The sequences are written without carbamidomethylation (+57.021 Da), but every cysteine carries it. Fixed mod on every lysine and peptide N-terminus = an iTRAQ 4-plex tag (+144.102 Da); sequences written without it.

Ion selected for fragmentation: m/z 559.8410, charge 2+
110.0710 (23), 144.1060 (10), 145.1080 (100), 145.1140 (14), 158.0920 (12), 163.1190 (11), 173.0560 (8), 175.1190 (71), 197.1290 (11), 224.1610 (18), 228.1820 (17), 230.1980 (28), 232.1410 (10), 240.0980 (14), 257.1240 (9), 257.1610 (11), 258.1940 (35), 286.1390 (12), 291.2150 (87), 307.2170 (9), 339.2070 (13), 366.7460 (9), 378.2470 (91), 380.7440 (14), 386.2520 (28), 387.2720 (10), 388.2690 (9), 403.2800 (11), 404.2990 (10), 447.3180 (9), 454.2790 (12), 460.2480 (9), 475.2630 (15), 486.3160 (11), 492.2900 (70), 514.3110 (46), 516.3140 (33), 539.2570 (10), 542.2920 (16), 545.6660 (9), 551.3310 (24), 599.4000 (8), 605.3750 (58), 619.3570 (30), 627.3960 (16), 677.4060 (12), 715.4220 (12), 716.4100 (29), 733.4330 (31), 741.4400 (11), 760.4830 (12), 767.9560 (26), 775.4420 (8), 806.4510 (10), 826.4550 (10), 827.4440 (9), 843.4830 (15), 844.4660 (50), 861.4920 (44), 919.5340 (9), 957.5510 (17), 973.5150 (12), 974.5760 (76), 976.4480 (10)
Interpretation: IQQLNSK
ID confidence: high, 99%
Mods: only the fixed ones
Formula: C43[13C]6H87N13[15N]2O14
Monoisotopic mass: 1117.6699 Da
Bond coverage: 6 of 6
Protein: Golgb1 protein (Golgb1, B2RWW2)
Protein positions: 3027-3033
Precursor neutral mass: 1117.667 Da
Labelled peaks: whole tag 145.1080 | a1 230.1980 | internal QQ 257.1240 | b1 258.1940 | y1 291.2150 | y2 378.2470 | b2 386.2520 | y3-NH3 475.2630 | a3 486.3160 | y3 492.2900 | b3 514.3110 | parent-NH3++ 551.3310 | a4 599.4000 | y4 605.3750 | b4 627.3960 | y5-H2O 715.4220 | y5-NH3 716.4100 | y5 733.4330 | b5 741.4400 | y6-H2O 843.4830 | y6-NH3 844.4660 | y6 861.4920

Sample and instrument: The sample material stems from Mus musculus. The sample: material: sperm; itraq mix: Cmtm4 knockout and wild type. Enzymatic digestion was performed using trypsin. Measured on Q Exactive.